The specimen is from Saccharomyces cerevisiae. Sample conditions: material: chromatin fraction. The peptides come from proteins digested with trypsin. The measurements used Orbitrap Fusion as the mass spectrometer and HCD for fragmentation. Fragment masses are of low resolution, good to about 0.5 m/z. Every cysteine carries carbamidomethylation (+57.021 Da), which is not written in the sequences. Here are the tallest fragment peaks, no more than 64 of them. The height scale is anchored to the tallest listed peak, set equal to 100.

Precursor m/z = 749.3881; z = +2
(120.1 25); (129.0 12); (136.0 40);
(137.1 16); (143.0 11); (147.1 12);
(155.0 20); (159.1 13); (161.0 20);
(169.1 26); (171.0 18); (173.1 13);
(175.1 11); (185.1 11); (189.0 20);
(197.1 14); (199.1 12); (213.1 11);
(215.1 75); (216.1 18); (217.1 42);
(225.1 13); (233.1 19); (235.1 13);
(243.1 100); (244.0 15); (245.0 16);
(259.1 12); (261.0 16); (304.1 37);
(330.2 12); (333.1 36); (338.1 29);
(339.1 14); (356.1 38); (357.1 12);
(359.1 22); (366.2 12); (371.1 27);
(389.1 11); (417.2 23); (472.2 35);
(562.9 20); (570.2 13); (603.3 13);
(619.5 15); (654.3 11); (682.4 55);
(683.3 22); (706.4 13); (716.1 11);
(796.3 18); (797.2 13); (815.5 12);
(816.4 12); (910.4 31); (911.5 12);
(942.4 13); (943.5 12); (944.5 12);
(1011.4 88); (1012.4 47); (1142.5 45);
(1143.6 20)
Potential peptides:
#1 ELLMTNNPITTDK[Label:13C(6)15N(2)] (confident)
Elemental formula: C57[13C]6H108N14[15N]2O23S | Theoretical neutral mass: 1496.7636 Da | Precursor mass error: -1.3 ppm | Bonds covered: 9 of 12 | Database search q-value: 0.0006 | Protein match: mRNA export factor MEX67 (MEX67, Q99257) | Residues whose order the peaks leave open: E1-L2, P8-I9, T11-D12
Fragment assignments:
- y1, 155.0
- a2, 215.1
- b2-H2O, 225.1
- b2, 243.1
- b3-H2O, 338.1
- b3, 356.1
- b3 isotope, 357.1
- y3, 371.1
- y4, 472.2
- b5-H2O, 570.2
- y6, 682.4
- y6 isotope, 683.3
- y7, 796.3
- b7, 816.4
- y8, 910.4
- y8 isotope, 911.5
- y9, 1011.4
- y9 isotope, 1012.4
- y10, 1142.5
- y10 isotope, 1143.6